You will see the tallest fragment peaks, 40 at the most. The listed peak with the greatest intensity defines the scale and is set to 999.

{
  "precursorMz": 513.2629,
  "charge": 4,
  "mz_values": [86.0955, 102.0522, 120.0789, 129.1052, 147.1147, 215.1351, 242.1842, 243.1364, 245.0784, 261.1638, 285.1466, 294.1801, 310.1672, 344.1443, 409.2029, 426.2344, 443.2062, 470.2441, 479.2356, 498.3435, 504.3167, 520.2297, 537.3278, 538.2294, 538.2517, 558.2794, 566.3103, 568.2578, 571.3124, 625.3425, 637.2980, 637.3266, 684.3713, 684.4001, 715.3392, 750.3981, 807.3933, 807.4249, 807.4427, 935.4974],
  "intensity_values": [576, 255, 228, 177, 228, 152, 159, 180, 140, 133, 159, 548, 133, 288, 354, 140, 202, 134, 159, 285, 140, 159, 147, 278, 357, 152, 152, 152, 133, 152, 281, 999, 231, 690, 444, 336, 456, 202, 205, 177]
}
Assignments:
147.11 y1
294.18 y2
409.20 y3
538.25 y4
637.33 y5
750.40 y6
807.42 y7
935.50 y8
242.18 b2
684.40 b6
243.14 internal LE
245.08 internal ED
344.14 internal VED
86.10 L/I immonium
120.08 F immonium
Match: LKLEAELGNM[+15.9949]QGLVEDFK
Estimated confidence: 0.99
Theoretical neutral mass: 2049.0452 Da; Precursor mass error: -11.1 ppm; Matched intensity: 52%; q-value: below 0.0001; Protein: Keratin, type II cytoskeletal 8 (KRT8, P05787); Location: 159-176; Taxon: Homo sapiens; Measured neutral mass: 2049.022 Da

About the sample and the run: Organism: Homo sapiens. Tryptic digest of 4 µg cell lysate injected directly onto a 2 m, 100 µm i.d. monolithic silica C18 capillary column; 8 h gradient at 500 nL/min; TripleTOF 5600. The sample: strain: 201B7 induced pluripotent stem cell line (passage 32); material: cell lysate tryptic digest. Cleavage enzyme: trypsin. The measurements were made on TripleTOF 5600.